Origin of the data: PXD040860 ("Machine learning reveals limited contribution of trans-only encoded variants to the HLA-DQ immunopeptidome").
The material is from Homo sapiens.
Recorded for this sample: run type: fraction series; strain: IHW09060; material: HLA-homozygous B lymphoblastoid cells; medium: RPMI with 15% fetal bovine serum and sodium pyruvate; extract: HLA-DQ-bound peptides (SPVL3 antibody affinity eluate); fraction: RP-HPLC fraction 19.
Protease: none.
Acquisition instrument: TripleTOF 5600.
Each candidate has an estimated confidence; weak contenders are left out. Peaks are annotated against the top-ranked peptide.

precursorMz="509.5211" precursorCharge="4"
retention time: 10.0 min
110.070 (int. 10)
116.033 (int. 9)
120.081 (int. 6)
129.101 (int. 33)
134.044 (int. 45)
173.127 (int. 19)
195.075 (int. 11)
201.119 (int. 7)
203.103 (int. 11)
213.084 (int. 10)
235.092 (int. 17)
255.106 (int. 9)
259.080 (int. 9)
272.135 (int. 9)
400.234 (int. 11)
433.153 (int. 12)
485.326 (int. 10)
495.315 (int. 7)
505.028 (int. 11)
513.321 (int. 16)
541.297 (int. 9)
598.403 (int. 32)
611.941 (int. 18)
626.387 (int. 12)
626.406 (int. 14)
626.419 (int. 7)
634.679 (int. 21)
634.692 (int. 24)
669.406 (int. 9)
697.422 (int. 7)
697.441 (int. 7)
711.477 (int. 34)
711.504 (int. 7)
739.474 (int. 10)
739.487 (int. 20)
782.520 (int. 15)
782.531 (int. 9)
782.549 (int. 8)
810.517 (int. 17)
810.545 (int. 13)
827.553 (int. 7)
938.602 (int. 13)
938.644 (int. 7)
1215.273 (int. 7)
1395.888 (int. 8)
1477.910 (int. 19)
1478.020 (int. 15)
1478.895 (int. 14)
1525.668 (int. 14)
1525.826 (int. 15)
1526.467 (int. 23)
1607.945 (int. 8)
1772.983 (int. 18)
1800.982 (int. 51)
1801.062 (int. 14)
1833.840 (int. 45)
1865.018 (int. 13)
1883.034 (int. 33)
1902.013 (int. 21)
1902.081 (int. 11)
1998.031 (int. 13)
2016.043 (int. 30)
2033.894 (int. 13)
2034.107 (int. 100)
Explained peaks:
- y1 +D, 134.044
- y2 +T, 235.092
- b2 +DR, 272.135
- b3 +K, 400.234
- b4 +L, 513.321
- b5 +L, 626.406
- b6 +L, 739.487
- b7 +A, 810.517
- b8 +K, 938.602
- b12, 1395.888
- b15 +M[Oxidation]EE, 1800.982
- b16 +T, 1902.013
- b16^3, 634.679
- y1-H2O, 116.033
- b2-NH3, 255.106
- b4-H2O, 495.315
- b13-CH4SO, 1478.895
- b13-NH3, 1525.826
- b14-CH4SO, 1607.945
- a4, 485.326
- a5, 598.403
- a6, 711.477
- a7, 782.520
- a15, 1772.983
- parent-H2O^4, 505.028
Putative peptide: DRKLLLAKSKIEM[Oxidation]EETD
Posterior probability: 0.99
Not ruled out: none close
Modifications: oxidation on M13 | Calculated monoisotopic mass: 2034.0667 Da | Share of listed intensity explained: 41% | Backbone bonds with an ion: 10 of 16 | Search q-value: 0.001 | Source protein: TNFAIP3-interacting protein 1 (TNIP1, Q15025) | Position in protein: 364-380 | Species: Homo sapiens | Order not fixed by the main ion series: D1-R2, S9-E12, M13-E15